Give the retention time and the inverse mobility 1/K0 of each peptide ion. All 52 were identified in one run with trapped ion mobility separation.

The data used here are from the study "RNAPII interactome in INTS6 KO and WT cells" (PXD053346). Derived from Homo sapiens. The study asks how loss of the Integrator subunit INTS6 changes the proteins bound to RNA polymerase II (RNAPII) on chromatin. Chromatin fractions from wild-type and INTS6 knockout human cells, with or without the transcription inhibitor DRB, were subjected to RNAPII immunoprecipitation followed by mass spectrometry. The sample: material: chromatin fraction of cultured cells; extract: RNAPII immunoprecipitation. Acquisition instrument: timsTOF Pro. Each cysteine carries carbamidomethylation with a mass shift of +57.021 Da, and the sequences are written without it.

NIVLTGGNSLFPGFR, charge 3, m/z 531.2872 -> 1/K0 0.816, RT 37.9 min
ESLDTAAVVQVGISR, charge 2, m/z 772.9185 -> 1/K0 1.019, RT 27.8 min
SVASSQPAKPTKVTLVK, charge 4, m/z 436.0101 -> 1/K0 0.789, RT 11.8 min
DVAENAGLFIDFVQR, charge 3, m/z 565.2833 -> 1/K0 0.844, RT 41.9 min
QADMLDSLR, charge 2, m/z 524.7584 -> 1/K0 0.858, RT 23.5 min
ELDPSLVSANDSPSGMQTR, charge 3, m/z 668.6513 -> 1/K0 0.884, RT 23.6 min
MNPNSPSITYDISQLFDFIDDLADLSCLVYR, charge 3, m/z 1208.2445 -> 1/K0 1.272, RT 43.2 min
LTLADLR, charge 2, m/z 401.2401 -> 1/K0 0.780, RT 25.5 min
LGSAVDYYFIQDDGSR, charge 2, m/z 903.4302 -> 1/K0 1.075, RT 30.7 min
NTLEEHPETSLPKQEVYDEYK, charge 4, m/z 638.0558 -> 1/K0 0.927, RT 18.9 min
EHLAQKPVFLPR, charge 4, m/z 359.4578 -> 1/K0 0.735, RT 17.0 min
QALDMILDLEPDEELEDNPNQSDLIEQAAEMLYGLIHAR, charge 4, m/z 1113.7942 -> 1/K0 1.132, RT 43.0 min
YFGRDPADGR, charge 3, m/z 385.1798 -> 1/K0 0.712, RT 10.8 min
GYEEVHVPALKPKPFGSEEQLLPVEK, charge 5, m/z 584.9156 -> 1/K0 0.910, RT 28.0 min
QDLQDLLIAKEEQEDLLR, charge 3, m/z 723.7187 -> 1/K0 0.978, RT 34.2 min
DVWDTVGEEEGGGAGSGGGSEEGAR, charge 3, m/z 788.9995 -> 1/K0 1.019, RT 24.0 min
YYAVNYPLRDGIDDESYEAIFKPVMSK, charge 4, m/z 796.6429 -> 1/K0 1.000, RT 35.5 min
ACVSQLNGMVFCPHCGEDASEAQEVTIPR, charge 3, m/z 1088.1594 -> 1/K0 1.132, RT 29.8 min
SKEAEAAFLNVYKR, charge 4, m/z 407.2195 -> 1/K0 0.754, RT 19.7 min
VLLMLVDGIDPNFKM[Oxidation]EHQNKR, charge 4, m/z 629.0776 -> 1/K0 0.847, RT 29.7 min
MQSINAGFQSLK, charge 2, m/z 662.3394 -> 1/K0 0.931, RT 23.9 min
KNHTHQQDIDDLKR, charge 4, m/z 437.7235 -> 1/K0 0.760, RT 6.3 min
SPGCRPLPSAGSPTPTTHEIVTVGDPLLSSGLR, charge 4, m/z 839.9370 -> 1/K0 0.923, RT 29.9 min
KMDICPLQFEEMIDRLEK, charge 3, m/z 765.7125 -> 1/K0 0.962, RT 40.2 min
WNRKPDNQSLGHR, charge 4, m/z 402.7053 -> 1/K0 0.706, RT 6.7 min
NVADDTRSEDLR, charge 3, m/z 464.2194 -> 1/K0 0.770, RT 10.3 min
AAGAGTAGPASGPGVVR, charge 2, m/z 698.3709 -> 1/K0 0.932, RT 12.7 min
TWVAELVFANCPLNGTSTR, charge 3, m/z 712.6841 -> 1/K0 0.865, RT 41.2 min
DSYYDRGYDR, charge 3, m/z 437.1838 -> 1/K0 0.750, RT 11.7 min
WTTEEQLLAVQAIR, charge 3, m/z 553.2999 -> 1/K0 0.828, RT 33.4 min
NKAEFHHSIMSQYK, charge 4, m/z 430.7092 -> 1/K0 0.757, RT 10.7 min
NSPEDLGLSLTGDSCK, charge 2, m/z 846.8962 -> 1/K0 0.993, RT 26.7 min
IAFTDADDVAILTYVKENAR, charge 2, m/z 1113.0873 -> 1/K0 1.343, RT 38.5 min
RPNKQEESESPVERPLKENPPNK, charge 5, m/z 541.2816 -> 1/K0 0.859, RT 8.7 min
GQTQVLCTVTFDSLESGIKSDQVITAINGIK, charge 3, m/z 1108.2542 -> 1/K0 1.111, RT 41.8 min
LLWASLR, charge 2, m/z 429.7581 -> 1/K0 0.811, RT 30.2 min
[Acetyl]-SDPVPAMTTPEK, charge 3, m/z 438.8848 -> 1/K0 0.747, RT 24.9 min
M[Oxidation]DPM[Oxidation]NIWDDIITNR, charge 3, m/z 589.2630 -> 1/K0 0.809, RT 37.9 min
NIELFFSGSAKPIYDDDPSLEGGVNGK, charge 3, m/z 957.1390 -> 1/K0 1.003, RT 35.1 min
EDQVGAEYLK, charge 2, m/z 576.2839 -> 1/K0 0.877, RT 17.5 min
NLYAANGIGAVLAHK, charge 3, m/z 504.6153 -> 1/K0 0.846, RT 27.0 min
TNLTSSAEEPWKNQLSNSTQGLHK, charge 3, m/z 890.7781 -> 1/K0 1.016, RT 21.8 min
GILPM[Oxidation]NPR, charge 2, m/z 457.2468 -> 1/K0 0.804, RT 16.6 min
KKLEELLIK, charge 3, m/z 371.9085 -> 1/K0 0.708, RT 17.1 min
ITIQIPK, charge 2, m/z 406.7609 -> 1/K0 0.750, RT 24.2 min
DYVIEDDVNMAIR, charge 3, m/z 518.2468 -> 1/K0 0.784, RT 32.2 min
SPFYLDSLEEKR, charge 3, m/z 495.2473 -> 1/K0 0.762, RT 25.8 min
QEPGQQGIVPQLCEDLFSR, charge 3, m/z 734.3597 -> 1/K0 0.872, RT 37.9 min
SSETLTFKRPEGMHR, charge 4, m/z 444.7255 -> 1/K0 0.753, RT 13.1 min
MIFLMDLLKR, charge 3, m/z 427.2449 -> 1/K0 0.745, RT 41.4 min
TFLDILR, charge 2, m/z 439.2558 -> 1/K0 0.772, RT 35.2 min
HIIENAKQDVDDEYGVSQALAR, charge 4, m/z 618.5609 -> 1/K0 0.946, RT 21.6 min